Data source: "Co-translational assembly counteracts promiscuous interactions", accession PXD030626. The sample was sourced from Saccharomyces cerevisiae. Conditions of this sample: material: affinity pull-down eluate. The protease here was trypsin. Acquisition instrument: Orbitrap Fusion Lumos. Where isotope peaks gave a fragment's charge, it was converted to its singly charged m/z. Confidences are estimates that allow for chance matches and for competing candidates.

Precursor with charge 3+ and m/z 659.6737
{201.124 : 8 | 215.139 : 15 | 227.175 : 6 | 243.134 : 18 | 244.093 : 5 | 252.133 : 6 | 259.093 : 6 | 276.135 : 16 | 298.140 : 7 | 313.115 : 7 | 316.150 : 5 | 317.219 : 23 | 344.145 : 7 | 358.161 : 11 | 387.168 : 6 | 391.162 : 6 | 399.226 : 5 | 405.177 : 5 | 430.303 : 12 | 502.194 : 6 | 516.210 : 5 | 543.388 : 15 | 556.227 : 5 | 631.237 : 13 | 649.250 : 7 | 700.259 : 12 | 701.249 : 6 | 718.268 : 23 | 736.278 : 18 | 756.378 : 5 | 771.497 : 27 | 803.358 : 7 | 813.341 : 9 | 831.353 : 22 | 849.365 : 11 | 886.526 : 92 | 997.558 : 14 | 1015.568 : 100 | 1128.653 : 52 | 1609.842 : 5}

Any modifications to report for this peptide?
No modifications to list.

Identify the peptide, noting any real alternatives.
EEFQDSILEDLDLLGIK
How sure: confident
Alternatives: none in contention

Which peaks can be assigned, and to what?
201.124,int. SI
215.139,int. LE-CO
227.175,int. IL
243.134,int. LE
244.093,int. QD
259.093,b2+
276.135,int. FQ
298.140,int. DSI-H2O
316.150,int. DSI
317.219,y3+
344.145,int. DLD
358.161,int. LED
387.168,int. EFQ-H2O
391.162,int. FQD
399.226,int. DLLG
405.177,int. EFQ
430.303,y4+
516.210,b4-H2O+
543.388,y5+
631.237,b5-H2O+
649.250,b5+
718.268,b6-H2O+
736.278,b6+
771.497,y7+
831.353,b7-H2O+
849.365,b7+
886.526,y8+
997.558,y9-H2O+
1015.568,y9+
1128.653,y10+